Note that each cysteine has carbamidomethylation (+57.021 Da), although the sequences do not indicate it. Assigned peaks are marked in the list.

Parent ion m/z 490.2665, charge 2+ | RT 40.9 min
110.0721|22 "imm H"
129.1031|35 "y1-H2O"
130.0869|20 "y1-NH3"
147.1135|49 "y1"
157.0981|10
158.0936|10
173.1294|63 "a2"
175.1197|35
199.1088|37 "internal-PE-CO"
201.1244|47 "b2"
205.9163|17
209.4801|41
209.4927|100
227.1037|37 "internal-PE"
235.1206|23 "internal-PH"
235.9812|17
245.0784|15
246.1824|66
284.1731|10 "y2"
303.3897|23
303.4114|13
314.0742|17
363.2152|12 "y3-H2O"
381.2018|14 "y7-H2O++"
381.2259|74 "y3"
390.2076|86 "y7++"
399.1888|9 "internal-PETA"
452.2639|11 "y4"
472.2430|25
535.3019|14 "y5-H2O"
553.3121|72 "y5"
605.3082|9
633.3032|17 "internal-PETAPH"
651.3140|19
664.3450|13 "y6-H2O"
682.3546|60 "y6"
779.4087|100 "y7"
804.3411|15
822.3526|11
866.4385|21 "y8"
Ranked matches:
- ISPETAPHK	firm
PTMs: none
Formula: C43H70N12O14
Calculated mass: 978.5134 Da
Error: +5.1 ppm
Matched intensity: 65%
Bonds covered: 8 of 8
Protein match: Ferrochelatase, mitochondrial (FeCh, Q9V9S8)
Protein positions: 110-118
Species: Drosophila melanogaster
Order not fixed by the main ion series: none

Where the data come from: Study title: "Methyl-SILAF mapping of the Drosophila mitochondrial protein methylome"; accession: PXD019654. Source species: Drosophila melanogaster. enzyme=trypsin. The experiment used HCD for fragmentation.